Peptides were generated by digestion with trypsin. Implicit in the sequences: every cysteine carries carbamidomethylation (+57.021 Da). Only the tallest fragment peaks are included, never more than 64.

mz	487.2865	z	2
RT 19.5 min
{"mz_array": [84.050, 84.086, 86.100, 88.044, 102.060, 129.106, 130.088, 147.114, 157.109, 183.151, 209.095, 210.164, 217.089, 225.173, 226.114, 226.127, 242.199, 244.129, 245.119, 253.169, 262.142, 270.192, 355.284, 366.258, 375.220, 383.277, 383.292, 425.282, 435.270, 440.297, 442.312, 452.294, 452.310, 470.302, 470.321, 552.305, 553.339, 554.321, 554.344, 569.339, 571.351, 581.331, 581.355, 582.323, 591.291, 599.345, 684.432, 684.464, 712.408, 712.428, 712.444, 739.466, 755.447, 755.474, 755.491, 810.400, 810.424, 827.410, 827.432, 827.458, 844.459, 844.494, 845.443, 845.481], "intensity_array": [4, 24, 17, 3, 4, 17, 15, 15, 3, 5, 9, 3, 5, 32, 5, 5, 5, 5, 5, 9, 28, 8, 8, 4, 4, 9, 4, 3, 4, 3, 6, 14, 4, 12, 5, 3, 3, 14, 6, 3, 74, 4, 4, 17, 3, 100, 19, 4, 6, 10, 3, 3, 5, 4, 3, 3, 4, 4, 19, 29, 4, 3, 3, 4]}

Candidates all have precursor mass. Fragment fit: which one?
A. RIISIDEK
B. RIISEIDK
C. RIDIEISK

It's B: RIISEIDK. Matched b and y ions by option: 6 for A, 10 for B and 3 for C.

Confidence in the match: 99%
Labelled peaks: 130.09 is y1-NH3, 147.11 is y1, 242.20 is a2, 244.13 is y2-H2O, 253.17 is b2-NH3, 262.14 is y2, 270.19 is b2, 355.28 is a3, 375.22 is y3, 383.28 is b3, 442.31 is a4, 452.29 is b4-H2O, 470.30 is b4, 571.35 is a5, 581.33 is b5-H2O, 582.32 is b5-NH3, 591.29 is y5, 599.35 is b5, 684.43 is a6, 712.43 is b6, 810.42 is b7-NH3, 827.46 is b7